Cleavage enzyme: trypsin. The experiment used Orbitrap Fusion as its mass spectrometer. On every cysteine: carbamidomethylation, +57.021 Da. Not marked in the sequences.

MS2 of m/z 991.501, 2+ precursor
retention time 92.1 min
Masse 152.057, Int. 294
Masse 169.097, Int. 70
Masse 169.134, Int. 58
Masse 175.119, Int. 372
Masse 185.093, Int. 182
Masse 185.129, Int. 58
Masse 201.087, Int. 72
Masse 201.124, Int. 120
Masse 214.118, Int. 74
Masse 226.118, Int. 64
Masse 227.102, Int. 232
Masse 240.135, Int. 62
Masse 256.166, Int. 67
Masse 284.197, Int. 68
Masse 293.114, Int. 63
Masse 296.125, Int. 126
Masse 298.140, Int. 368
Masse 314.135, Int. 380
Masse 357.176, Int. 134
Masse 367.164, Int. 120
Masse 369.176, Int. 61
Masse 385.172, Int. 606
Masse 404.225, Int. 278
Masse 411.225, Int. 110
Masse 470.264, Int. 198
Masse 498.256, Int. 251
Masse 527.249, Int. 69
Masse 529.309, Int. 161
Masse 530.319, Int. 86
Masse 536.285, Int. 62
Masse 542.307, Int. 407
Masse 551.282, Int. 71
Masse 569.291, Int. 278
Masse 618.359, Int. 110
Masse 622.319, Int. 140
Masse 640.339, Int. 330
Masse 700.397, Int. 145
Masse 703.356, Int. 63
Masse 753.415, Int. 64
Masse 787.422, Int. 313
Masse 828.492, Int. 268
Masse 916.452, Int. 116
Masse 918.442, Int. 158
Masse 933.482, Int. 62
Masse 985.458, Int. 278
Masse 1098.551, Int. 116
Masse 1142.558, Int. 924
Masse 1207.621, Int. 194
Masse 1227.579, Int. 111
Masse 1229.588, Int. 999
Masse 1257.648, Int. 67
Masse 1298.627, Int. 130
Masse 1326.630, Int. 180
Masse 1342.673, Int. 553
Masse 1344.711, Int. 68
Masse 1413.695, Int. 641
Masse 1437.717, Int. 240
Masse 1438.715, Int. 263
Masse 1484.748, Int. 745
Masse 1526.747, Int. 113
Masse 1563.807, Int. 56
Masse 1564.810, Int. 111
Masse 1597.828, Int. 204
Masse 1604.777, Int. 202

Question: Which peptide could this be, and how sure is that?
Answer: SPEAIAALSPEEFHVTQR
How sure: confident

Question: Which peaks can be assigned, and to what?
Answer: {"1229.588": "y10", "1142.558": "y9", "1484.748": "y13", "385.172": "b4", "314.135": "b3", "175.119": "y1", "298.140": "internal PEA", "787.422": "y6", "404.225": "y3", "569.291": "b6", "498.256": "b5", "227.102": "internal PE", "1597.828": "y14", "470.264": "a5", "185.093": "b2", "622.319": "b7-H2O", "357.176": "a4", "296.125": "b3-H2O", "201.124": "internal LS", "367.164": "b4-H2O", "411.225": "internal PEAI", "201.087": "internal EA", "551.282": "b6-H2O", "256.166": "internal AIA", "753.415": "b8", "185.129": "internal AI"}

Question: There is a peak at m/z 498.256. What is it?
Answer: The peak at m/z 498.256 comes from b5, that is, the first 5 residues (SPEAI), charge 1+.

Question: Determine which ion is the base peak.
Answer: m/z 1229.588 is identified as y10, representing the last 10 residues (SPEEFHVTQR), charge 1+.